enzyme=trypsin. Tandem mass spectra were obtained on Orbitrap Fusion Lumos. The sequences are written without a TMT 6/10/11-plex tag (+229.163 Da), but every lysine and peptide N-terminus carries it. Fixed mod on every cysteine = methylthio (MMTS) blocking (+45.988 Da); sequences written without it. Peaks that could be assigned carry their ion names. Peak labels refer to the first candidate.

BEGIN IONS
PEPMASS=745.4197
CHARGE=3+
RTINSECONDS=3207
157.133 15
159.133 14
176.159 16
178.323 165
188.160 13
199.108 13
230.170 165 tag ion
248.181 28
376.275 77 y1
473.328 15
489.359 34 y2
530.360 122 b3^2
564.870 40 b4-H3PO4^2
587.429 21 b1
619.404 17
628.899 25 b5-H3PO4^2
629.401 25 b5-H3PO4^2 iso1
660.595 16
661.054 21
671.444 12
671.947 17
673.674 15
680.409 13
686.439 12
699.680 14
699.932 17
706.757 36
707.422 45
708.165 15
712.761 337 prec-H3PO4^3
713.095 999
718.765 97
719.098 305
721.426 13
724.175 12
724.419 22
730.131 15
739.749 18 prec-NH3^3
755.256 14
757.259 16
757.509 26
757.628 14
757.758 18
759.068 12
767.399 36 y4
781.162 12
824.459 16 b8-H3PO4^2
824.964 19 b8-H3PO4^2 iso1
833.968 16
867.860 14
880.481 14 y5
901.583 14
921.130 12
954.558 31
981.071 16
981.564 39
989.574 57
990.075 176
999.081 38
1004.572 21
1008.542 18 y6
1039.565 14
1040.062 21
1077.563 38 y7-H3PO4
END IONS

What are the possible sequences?
KKDS(ph)QICELK (near certain)

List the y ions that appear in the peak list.
y1, y2, y4, y5 and y6.

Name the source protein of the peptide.
Mesencephalic astrocyte-derived neurotrophic factor (Manf, Q9CXI5), residues 108 to 117.

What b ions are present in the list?
b1 and b3.